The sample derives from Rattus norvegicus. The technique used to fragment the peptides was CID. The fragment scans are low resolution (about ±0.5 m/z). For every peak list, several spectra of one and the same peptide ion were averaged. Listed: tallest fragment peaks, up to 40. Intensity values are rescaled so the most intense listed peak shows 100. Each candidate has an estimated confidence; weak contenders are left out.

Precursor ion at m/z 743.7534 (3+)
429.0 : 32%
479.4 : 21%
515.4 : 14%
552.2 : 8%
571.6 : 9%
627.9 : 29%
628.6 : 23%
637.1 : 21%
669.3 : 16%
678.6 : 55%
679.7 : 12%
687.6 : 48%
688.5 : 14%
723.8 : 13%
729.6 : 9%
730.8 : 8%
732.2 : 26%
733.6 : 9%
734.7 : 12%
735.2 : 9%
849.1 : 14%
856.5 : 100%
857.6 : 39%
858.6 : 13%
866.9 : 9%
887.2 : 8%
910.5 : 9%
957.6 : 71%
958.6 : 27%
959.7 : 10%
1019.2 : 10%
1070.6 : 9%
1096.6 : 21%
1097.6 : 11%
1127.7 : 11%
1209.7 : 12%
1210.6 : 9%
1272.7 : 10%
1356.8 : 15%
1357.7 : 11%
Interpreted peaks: 429.0 y7++; 479.4 y8++; 515.4 y4 or b5; 552.2 b12++; 571.6 b13-H2O++; 627.9 b14-H2O++; 628.6 y5 or b14-NH3++; 637.1 b14++; 678.6 b15-H2O++; 687.6 b15++; 849.1 b18-H2O++ or y17-H2O++; 856.5 y7; 857.6 y7 isotope; 957.6 y8; 958.6 y8 isotope; 1019.2 b21-H2O++; 1070.6 y9; 1127.7 y10; 1272.7 b14; 1356.8 b15-NH3; 1357.7 b15-NH3 isotope
Best candidate: TVKSVGMIAGGTGITPMLQVIR (probable, 90%)
Monoisotopic mass: 2228.2385 Da | Bond coverage: 4 of 21 | Stretches of unproven order: T1-T12, P16-R22